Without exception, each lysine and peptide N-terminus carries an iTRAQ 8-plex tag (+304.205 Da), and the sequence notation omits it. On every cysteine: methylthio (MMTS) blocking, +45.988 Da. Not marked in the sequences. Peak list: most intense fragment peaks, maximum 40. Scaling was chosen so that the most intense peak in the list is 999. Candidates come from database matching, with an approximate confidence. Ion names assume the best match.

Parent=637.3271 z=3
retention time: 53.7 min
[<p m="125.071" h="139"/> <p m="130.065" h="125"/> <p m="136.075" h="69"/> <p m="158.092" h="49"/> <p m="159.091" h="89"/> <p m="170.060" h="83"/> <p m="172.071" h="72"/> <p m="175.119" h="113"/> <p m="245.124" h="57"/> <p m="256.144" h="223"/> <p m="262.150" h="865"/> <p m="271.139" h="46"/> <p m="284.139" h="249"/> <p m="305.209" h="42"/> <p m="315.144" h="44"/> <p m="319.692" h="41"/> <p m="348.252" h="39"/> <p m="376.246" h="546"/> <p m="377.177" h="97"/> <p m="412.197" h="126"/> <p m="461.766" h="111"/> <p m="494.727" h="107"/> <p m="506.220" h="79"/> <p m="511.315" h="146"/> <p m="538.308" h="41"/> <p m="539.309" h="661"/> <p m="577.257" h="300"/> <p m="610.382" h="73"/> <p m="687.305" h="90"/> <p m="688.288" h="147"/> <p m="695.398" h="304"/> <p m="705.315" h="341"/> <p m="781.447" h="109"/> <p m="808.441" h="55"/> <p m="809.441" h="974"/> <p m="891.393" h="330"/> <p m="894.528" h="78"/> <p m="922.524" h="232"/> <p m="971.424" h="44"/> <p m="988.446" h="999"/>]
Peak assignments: y1 +R 175.119, y2 +S 262.150, y3 +D 377.177, y4 +E 506.220, y5 +A 577.257, y6 +Q 705.315, y7 +W 891.393, y8 +P 988.446, y8++ 494.727, b1 +A 376.246, b2 +Y 539.309, b4 +VG 695.398, b5 +N 809.441, b6 +L 922.524, y1-NH3 158.092, y2-NH3 245.124, y6-H2O 687.305, y6-NH3 688.288, y8-NH3 971.424, a1 348.252, a2 511.315, a3 610.382, a5 781.447, a6 894.528, internal-GN 172.071, internal-PW-CO 256.144, internal-VGN 271.139, internal-PW 284.139, internal-WQ 315.144, internal-PWQ 412.197, Y immonium 136.075, W immonium 159.091
Sequence: AYVGNLPWQAEDSR (prob. 0.99)
Modified residues: only the fixed ones
Formula: C78[13C]7H128N23[15N]O26
Monoisotopic mass: 1908.9637 Da
Precursor error: -2.2 ppm
Bond coverage: 12 of 13
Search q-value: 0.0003
Neutral mass: 1908.959 Da

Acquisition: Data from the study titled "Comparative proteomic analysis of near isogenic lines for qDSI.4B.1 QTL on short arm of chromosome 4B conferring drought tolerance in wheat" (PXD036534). The material is from Triticum aestivum. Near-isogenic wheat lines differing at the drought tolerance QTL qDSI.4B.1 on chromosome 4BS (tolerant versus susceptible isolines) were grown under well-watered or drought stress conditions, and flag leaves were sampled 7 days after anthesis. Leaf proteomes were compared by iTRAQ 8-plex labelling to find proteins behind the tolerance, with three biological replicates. Conditions of this sample: strain: near-isogenic line pair qDSI.4B.1-8; material: flag leaf; time: 7 days after anthesis; fraction: 8. The proteins had been digested by trypsin. Recorded on Q Exactive HF.